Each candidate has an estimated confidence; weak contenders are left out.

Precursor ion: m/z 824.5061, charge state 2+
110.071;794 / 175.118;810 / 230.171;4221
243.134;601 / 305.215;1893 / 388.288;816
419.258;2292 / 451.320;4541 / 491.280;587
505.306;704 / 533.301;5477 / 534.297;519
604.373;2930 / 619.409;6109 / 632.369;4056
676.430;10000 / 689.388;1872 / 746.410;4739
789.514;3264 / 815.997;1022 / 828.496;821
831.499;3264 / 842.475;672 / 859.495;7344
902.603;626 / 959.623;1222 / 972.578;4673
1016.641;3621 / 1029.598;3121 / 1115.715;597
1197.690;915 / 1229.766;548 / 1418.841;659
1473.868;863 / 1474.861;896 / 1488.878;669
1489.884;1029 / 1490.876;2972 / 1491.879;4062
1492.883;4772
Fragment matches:
* 305.215 = intact tag
* 419.258 = b(1)
* 451.320 = y(1)
* 505.306 = a(2)
* 533.301 = b(2)
* 604.373 = a(3)
* 619.409 = y(3)
* 632.369 = b(3)
* 676.430 = y(4)
* 689.388 = b(4)
* 746.410 = b(5)
* 789.514 = y(5)
* 815.997 = precursor-NH3++
* 831.499 = a(6)
* 842.475 = b(6)-NH3
* 859.495 = b(6)
* 902.603 = y(6)
* 959.623 = y(7)
* 972.578 = b(7)
* 1016.641 = y(8)
* 1029.598 = b(8)
* 1115.715 = y(9)
* 1197.690 = b(10)
Top candidate: (tmtpro)-NNVGGLLGPAK(tmtpro) (prob. 99%)
Elemental formula: C61[13C]14H128N16[15N]4O20; Precursor mass error: +0.7 ppm; Share of listed intensity explained: 75%; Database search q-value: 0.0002; Residues whose order the peaks leave open: P9-A10

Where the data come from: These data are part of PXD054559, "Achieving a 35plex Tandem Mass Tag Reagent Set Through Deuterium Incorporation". Biological source: Homo sapiens. Sample conditions: material: cells. The protease used was trypsin. MS/MS fragmentation: HCD.